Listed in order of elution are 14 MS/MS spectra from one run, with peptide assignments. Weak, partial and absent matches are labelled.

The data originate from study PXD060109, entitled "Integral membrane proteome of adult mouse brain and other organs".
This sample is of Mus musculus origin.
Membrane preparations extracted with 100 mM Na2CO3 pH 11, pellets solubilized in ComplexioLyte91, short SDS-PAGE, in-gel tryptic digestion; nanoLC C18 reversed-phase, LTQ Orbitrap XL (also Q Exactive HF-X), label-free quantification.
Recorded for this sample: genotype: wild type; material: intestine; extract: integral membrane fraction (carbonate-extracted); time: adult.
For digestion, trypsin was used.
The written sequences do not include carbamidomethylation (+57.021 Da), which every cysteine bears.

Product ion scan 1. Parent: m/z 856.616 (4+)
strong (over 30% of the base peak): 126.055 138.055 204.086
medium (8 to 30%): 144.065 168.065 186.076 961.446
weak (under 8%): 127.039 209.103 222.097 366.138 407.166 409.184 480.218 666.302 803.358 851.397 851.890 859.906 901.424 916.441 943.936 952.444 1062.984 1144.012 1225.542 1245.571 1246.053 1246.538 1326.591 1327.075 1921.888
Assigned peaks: 204.086 -> HexNAc; 138.055 -> HexNAc fragment; 186.076 -> HexNAc-H2O; 168.065 -> HexNAc-2H2O; 961.446 -> Y1++; 144.065 -> HexNAc fragment; 1062.984 -> Y2++; 1921.888 -> Y1; 366.138 -> HexHexNAc; 1144.012 -> Y3++; 859.906 -> Y0++; 209.103 -> b2; 480.218 -> b5; 666.302 -> b6; 803.358 -> b7; 409.184 -> b4; 916.441 -> b8
Ranked matches:
- AHAEAWHLYN(+1704.63)STYR (prob. 90%)
Formula: C144H215N29O67
Calculated mass: 3422.4308 Da
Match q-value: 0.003

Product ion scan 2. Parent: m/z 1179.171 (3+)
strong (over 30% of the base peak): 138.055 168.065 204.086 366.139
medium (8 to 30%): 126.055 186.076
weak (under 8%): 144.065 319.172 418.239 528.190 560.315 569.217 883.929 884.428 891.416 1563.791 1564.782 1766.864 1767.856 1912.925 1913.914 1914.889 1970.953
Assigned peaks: 138.055 -> HexNAc fragment; 204.086 -> HexNAc; 168.065 -> HexNAc-2H2O; 366.139 -> HexHexNAc; 186.076 -> HexNAc-H2O; 1767.856 -> Y1 isotope; 1766.864 -> Y1; 144.065 -> HexNAc fragment; 891.416 -> y9; 319.172 -> y3; 1913.914 -> Y1+Fuc isotope; 560.315 -> y6; 1912.925 -> Y1+Fuc; 1564.782 -> Y0 isotope; 884.428 -> Y1++ isotope; 1563.791 -> Y0; 528.190 -> Hex2HexNAc; 883.929 -> Y1++; 418.239 -> y4
Ranked matches:
- IFQAN(+1971.72)VSEDAAVGSR (prob. 90%)
Formula: C142H231N25O78
Calculated mass: 3534.4878 Da
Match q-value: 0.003

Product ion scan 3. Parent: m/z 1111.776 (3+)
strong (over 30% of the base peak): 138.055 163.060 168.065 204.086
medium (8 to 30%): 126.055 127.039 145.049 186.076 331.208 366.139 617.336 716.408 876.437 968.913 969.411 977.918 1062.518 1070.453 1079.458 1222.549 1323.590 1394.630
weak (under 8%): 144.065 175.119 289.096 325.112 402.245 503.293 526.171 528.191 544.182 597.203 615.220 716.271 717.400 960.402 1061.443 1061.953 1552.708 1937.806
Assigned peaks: 204.086 -> HexNAc; 138.055 -> HexNAc fragment; 168.065 -> HexNAc-2H2O; 186.076 -> HexNAc-H2O; 366.139 -> HexHexNAc; 1079.458 -> Y1++; 617.336 -> y6; 876.437 -> y8; 977.918 -> Y0++; 1323.590 -> y11; 1062.518 -> y9; 1222.549 -> y10; 331.208 -> y3; 716.408 -> y7; 1394.630 -> y12; 175.119 -> y1; 402.245 -> y4; 503.293 -> y5; 144.065 -> HexNAc fragment; 528.191 -> Hex2HexNAc; 289.096 -> b2; 1552.708 -> y14; 544.182 -> b5-NH3; 615.220 -> b6-NH3; 716.271 -> b7-NH3
Ranked matches:
- QCN(+1378.48)GTATCWCVNTAGVR (prob. 90%)
Formula: C129H209N29O67S3
Calculated mass: 3332.3001 Da
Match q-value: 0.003

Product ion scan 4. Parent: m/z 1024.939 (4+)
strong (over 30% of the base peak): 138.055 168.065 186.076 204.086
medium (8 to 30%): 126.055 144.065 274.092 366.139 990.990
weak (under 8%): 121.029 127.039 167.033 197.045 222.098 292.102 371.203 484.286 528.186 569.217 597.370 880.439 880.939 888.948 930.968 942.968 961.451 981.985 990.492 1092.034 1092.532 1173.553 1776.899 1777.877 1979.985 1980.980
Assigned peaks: 204.086 -> HexNAc; 138.055 -> HexNAc fragment; 168.065 -> HexNAc-2H2O; 186.076 -> HexNAc-H2O; 366.139 -> HexHexNAc; 274.092 -> NeuAc-H2O; 144.065 -> HexNAc fragment; 990.990 -> Y1++ isotope; 292.102 -> NeuAc; 1980.980 -> Y1 isotope; 990.492 -> Y1++; 1092.532 -> Y2++ isotope; 371.203 -> y3; 888.948 -> Y0++; 1979.985 -> Y1; 484.286 -> y4; 597.370 -> y5; 1092.034 -> Y2++; 1776.899 -> Y0; 528.186 -> Hex2HexNAc
Ranked matches:
- FTCN(+2319.84)QTTDVIIIHSK (prob. 90%)
Formula: C166H270N28O88S
Calculated mass: 4095.7234 Da
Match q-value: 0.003

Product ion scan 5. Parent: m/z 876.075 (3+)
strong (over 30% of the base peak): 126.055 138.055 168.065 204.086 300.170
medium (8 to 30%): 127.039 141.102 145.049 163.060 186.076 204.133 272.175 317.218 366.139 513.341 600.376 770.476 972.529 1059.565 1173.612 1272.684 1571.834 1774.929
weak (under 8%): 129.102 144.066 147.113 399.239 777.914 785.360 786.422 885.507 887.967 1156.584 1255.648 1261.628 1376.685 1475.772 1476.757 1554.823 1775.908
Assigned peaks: 204.086 -> HexNAc; 138.055 -> HexNAc fragment; 168.065 -> HexNAc-2H2O; 300.170 -> b2; 186.076 -> HexNAc-H2O; 600.376 -> y6; 204.133 -> y2; 1571.834 -> Y0; 513.341 -> y5; 366.139 -> HexHexNAc; 272.175 -> a2; 1774.929 -> Y1; 770.476 -> y8; 1059.565 -> y11; 972.529 -> y10; 317.218 -> y3; 1173.612 -> y12; 1272.684 -> y13; 885.507 -> y9; 786.422 -> Y0++; 144.066 -> HexNAc fragment; 129.102 -> y1-H2O; 1255.648 -> b12; 399.239 -> b3; 887.967 -> Y1++; 147.113 -> y1; 1156.584 -> b11; 785.360 -> b7-NH3
Ranked matches:
- IWVN(+1054.37)SSDGISPVIGK (prob. 90%)
Formula: C111H180N20O52
Calculated mass: 2625.2055 Da
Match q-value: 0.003

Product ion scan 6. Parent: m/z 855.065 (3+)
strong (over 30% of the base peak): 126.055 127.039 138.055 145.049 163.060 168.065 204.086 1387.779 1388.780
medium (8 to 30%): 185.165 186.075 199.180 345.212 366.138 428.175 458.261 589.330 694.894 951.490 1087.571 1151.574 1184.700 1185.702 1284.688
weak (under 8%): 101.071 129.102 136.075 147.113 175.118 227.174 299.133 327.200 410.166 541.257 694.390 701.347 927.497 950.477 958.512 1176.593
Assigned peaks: 204.086 -> HexNAc; 138.055 -> HexNAc fragment; 1387.779 -> Y1; 168.065 -> HexNAc-2H2O; 186.075 -> HexNAc-H2O; 366.138 -> HexHexNAc; 1185.702 -> Y0 isotope; 1184.700 -> Y0; 589.330 -> y5; 199.180 -> a2; 227.174 -> b2; 175.118 -> y1; 694.390 -> Y1++
Ranked matches:
- LLAAN(+1378.48)ITAELR (prob. 90%)
Formula: C104H179N17O56
Calculated mass: 2562.1682 Da
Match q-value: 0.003

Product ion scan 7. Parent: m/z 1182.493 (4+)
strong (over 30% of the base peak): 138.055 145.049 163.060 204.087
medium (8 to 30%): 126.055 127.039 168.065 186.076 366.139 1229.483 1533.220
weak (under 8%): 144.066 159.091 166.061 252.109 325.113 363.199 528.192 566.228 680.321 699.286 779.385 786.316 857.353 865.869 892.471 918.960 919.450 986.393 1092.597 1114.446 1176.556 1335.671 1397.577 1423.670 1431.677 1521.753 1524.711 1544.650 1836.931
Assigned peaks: 204.087 -> HexNAc; 138.055 -> HexNAc fragment; 168.065 -> HexNAc-2H2O; 366.139 -> HexHexNAc; 186.076 -> HexNAc-H2O; 1533.220 -> Y1++; 1229.483 -> b11; 786.316 -> b7; 857.353 -> b8; 528.192 -> Hex2HexNAc; 1431.677 -> Y0++; 252.109 -> b2; 363.199 -> y3; 1544.650 -> b14; 986.393 -> b9; 566.228 -> b5; 144.066 -> HexNAc fragment; 159.091 -> imm W; 699.286 -> b13++; 1114.446 -> b10; 1397.577 -> b13; 865.869 -> b15++
Ranked matches:
- NHNAEGYAEQDPAFWGADSLLVN(+1864.63)TSR (prob. 90%)
Formula: C194H296N38O98
Calculated mass: 4725.9347 Da
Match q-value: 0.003

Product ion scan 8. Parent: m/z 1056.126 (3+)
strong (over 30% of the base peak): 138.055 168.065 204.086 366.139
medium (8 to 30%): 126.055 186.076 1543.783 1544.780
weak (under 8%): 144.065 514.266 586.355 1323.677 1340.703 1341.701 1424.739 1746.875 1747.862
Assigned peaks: none made
Ranked matches: none found

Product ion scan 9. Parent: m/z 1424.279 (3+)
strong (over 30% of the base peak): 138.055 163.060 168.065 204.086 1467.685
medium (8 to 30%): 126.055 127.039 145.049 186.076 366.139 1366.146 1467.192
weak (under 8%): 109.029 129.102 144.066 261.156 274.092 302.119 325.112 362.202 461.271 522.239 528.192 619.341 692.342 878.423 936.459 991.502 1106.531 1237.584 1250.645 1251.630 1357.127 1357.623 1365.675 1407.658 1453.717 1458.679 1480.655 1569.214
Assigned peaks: none made
Ranked matches: not identified

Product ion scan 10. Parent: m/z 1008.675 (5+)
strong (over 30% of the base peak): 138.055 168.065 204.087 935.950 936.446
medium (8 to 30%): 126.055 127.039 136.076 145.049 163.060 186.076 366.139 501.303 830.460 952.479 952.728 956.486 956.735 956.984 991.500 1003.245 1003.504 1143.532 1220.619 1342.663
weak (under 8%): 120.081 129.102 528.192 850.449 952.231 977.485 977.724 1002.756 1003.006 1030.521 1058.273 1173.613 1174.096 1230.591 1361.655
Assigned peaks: none made
Ranked matches: no reliable match

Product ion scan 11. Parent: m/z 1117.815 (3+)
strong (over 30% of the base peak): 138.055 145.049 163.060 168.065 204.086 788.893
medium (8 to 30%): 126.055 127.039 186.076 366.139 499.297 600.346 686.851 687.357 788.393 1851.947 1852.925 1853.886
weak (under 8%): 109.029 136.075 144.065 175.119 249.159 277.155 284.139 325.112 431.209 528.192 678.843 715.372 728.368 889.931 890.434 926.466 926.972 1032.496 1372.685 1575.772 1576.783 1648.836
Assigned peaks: 204.086 -> HexNAc; 138.055 -> HexNAc fragment; 168.065 -> HexNAc-2H2O; 366.139 -> HexHexNAc; 186.076 -> HexNAc-H2O; 499.297 -> y4; 1851.947 -> Y1; 687.357 -> y11++ isotope; 686.851 -> y11++; 600.346 -> y5; 136.075 -> imm Y; 249.159 -> a2; 284.139 -> internal-PW; 175.119 -> y1; 926.972 -> Y1++ isotope; 1648.836 -> Y0; 528.192 -> Hex2HexNAc; 144.065 -> HexNAc fragment; 1372.685 -> y11; 277.155 -> b2; 431.209 -> internal-PWF; 926.466 -> Y1++; 715.372 -> y6
Ranked matches:
- YLPWFLN(+1702.58)DTPNIR (prob. 90%)
Formula: C143H219N21O70
Calculated mass: 3350.4223 Da
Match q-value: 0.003

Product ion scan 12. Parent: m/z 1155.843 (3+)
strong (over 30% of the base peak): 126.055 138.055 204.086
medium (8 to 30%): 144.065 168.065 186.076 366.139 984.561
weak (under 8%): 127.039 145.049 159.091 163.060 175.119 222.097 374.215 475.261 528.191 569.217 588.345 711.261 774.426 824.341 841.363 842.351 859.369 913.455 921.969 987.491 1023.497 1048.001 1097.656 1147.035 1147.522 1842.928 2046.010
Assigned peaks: 204.086 -> HexNAc; 138.055 -> HexNAc fragment; 168.065 -> HexNAc-2H2O; 186.076 -> HexNAc-H2O; 984.561 -> y8; 366.139 -> HexHexNAc; 144.065 -> HexNAc fragment; 2046.010 -> Y1; 475.261 -> y4; 774.426 -> y6; 588.345 -> y5; 1023.497 -> Y1++; 921.969 -> Y0++; 842.351 -> b7-NH3; 1097.656 -> y9; 175.119 -> y1; 1842.928 -> Y0; 528.191 -> Hex2HexNAc; 159.091 -> imm W; 859.369 -> b7; 374.215 -> y3; 841.363 -> b7-H2O
Ranked matches:
- WWDN(+1622.58)GSIPIWITAQR (prob. 90%)
Formula: C149H225N27O67
Calculated mass: 3464.5029 Da
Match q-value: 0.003

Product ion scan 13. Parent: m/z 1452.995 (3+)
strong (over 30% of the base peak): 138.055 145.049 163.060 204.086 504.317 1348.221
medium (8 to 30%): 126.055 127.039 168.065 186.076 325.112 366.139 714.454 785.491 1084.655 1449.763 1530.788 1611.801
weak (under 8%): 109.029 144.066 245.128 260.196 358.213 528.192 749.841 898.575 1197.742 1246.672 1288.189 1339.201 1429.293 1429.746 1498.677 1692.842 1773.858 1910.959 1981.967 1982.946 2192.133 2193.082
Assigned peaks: 204.086 -> HexNAc; 1348.221 -> Y1++; 138.055 -> HexNAc fragment; 504.317 -> y4; 168.065 -> HexNAc-2H2O; 366.139 -> HexHexNAc; 186.076 -> HexNAc-H2O; 714.454 -> y6; 785.491 -> y7; 1084.655 -> y9; 1611.801 -> Y4++; 1530.788 -> Y3++; 898.575 -> y8; 144.066 -> HexNAc fragment; 245.128 -> internal-PF; 1246.672 -> Y0++; 358.213 -> internal-IPF; 528.192 -> Hex2HexNAc; 1692.842 -> Y5++; 260.196 -> y2; 1197.742 -> y10
Ranked matches:
- SN(+1864.63)VTRPSEFNYIWIAPIPFLK (prob. 90%)
Formula: C190H294N30O85
Calculated mass: 4355.9605 Da
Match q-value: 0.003

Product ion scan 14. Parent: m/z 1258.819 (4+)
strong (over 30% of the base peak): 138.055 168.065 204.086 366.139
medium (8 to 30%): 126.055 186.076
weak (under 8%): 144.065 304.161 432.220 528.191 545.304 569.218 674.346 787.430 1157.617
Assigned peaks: none made
Ranked matches: unidentified